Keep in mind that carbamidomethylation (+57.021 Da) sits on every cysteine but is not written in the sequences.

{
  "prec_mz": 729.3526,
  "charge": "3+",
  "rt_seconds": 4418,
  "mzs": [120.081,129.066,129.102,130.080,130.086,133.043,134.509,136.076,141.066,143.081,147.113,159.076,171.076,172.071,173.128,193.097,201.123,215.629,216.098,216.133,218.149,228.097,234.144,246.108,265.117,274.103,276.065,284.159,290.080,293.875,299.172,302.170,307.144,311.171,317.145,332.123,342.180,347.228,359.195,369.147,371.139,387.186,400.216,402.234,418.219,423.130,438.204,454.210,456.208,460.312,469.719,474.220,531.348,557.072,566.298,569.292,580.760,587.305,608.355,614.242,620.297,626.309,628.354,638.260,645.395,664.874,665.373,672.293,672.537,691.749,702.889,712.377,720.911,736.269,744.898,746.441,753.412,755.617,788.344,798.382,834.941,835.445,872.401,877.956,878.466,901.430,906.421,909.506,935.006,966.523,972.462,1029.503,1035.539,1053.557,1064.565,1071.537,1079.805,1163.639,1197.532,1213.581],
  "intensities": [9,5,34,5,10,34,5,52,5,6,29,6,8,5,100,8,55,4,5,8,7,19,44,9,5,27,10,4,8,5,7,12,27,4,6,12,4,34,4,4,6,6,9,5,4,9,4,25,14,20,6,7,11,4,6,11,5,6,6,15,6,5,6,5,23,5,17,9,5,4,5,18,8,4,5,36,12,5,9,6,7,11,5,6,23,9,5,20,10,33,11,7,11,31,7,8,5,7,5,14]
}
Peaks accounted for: y1 = 147.113, y2 = 234.144, y3 = 347.228, y4 = 460.312, y5 = 531.348, y6 = 645.395, y7 = 746.441, y8 = 909.506, y9 = 966.523, y10 = 1053.557, y11 = 1213.581, b2 = 201.123, b3 = 302.170, b4 = 359.195, b5 = 474.220, b6 = 587.305, b10 = 872.401, y1-18 = 129.102, y1-17 = 130.086, y2-18 = 216.133, y10-18 = 1035.539, b3-18 = 284.159, b5-18 = 456.208, b6-18 = 569.292, b7-18 = 626.309, a2 = 173.128, int. TG-18 = 141.066, int. TG = 159.076, int. GN = 172.071, int. TN = 216.098, int. YT = 265.117, int. TGD = 274.103, int. NAI = 299.172, int. LGGN = 342.180, int. LTGD = 387.186, int. TNAI = 400.216, immonium C(cam) = 133.043, immonium Y = 136.076
Match: SLTGDLGGNGTCSGYTNAIISK
Confidence: 0.99
Formula: C90H148N26O35S; Mass error: +1.8 ppm; Share of listed intensity explained: 59%; Bonds covered: 17 of 21; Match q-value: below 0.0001; Order not fixed by the main ion series: S1-L2, G7-G10

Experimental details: In terms of species, the sample is from Trichoplusia ni. The digesting enzyme was trypsin. Mass spectrometer: Orbitrap Exploris 480. Fragmentation method: HCD.